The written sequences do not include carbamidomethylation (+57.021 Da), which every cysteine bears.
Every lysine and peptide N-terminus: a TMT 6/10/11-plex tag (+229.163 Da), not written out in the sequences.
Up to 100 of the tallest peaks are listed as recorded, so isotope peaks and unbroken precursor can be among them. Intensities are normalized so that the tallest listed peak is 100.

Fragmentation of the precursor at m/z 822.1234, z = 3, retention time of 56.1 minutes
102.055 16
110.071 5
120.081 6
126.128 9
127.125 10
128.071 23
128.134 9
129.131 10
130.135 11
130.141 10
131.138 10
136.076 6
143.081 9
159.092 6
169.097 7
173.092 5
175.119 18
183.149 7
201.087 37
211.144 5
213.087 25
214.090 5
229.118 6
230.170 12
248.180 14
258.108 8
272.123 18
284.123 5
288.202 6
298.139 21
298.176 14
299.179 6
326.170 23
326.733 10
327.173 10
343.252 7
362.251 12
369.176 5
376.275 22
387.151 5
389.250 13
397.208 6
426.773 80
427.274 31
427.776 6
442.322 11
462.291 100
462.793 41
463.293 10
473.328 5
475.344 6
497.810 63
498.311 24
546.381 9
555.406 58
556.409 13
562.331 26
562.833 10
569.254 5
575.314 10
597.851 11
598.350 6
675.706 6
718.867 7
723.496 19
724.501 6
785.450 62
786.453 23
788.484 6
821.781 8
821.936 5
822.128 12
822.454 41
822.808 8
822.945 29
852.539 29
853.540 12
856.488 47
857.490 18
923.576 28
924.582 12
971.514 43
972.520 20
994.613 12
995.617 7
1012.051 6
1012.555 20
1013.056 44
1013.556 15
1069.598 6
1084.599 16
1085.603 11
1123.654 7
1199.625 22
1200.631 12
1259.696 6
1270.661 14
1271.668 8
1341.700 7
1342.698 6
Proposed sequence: LVLPAEAAEAADLDAPIGETLR
Confidence: 0.99
Modifications: only the fixed ones
Formula: C106[13C]4H183N26[15N]O36
Monoisotopic mass: 2463.3424 Da
Error: +2.4 ppm
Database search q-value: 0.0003
From protein: Fructose-1,6-bisphosphatase (glpX, A0A6P1ZMW9)
Stretches of unproven order: P4-A5, P16-I17, G18-E19
Peak labels:
* 175.12 = y1
* 288.20 = y2
* 389.25 = y3
* 575.31 = y5
* 785.45 = y7
* 856.49 = y8
* 971.51 = y9
* 1084.60 = y10
* 1199.63 = y11
* 1270.66 = y12
* 1341.70 = y13
* 343.25 = b1
* 442.32 = b2
* 555.41 = b3
* 723.50 = b5
* 852.54 = b6
* 923.58 = b7
* 994.61 = b8
* 1123.65 = b9
* 258.11 = AAD internal
* 272.12 = AEA internal
* 284.12 = DAP internal
* 298.14 = PAE internal
* 369.18 = PAEA internal
* 387.15 = EAAD internal
* 397.21 = LDAP internal
* 569.25 = PAEAAE internal
* 102.06 = imm. E
* 230.17 = cleaved tag
* 126.13 = reporter
* 127.13 = reporter
* 128.13 = reporter
* 129.13 = reporter
* 130.14 = reporter
* 130.14 = reporter
* 131.14 = reporter
* 556.41 = b3 iso1
* 724.50 = b5 iso1
* 786.45 = y7 iso1
* 853.54 = b6 iso1
* 857.49 = y8 iso1
* 924.58 = b7 iso1
* 972.52 = y9 iso1
* 995.62 = b8 iso1
* 1085.60 = y10 iso1
* 1200.63 = y11 iso1
* 1271.67 = y12 iso1
* 1342.70 = y13 iso1

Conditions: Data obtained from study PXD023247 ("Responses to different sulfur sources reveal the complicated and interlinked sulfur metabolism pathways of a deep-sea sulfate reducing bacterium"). Organism(s): Oceanidesulfovibrio marinus. Conditions of this sample: run type: fraction series; strain: CS1; material: cells. The peptides come from proteins digested with trypsin. MS2 spectra: HCD, acquired on Q Exactive Plus.